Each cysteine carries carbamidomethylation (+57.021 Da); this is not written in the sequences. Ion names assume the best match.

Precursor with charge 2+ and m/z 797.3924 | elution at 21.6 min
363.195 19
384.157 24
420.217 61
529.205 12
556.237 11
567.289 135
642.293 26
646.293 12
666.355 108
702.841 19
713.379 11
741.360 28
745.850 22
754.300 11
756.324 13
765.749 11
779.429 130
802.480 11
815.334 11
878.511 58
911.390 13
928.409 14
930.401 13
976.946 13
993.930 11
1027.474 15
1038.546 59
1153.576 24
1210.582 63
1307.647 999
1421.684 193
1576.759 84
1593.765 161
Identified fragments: y3 = 363.20, y4 = 420.22, int. PGDCV = 529.21, b6 = 556.24, y5 = 567.29, int. PGDCVL = 642.29, y6 = 666.36, y13-NH3++ = 702.84, y7 = 779.43, b8 = 815.33, y8 = 878.51, b9-NH3 = 911.39, b9 = 928.41, b10 = 1027.47, y9 = 1038.55, y10 = 1153.58, y11 = 1210.58, y12 = 1307.65, y13 = 1421.68, precursor = 1593.77
Top candidate: ATNPGDCVLVFGSTR (99%)
Modifications: only the fixed ones
Molecular formula: C67H108N20O23S
Calculated mass: 1592.7617 Da
Precursor mass error: +5.4 ppm
Protein: Elicitin (ELI045, A0A1L7NUA0)
Position in protein: 53-67
Observed mass: 1592.770 Da

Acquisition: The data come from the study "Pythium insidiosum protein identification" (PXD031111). Sampled organism(s): Pythium sp. PV So7. Sample details: strain: Pi-S; material: cell-free culture filtrate; medium: Sabouraud dextrose broth; time: 7 days; treatment: 25 °C (ambient temperature). Digested with trypsin. Spectra from Bruker Daltonics micrOTOF series.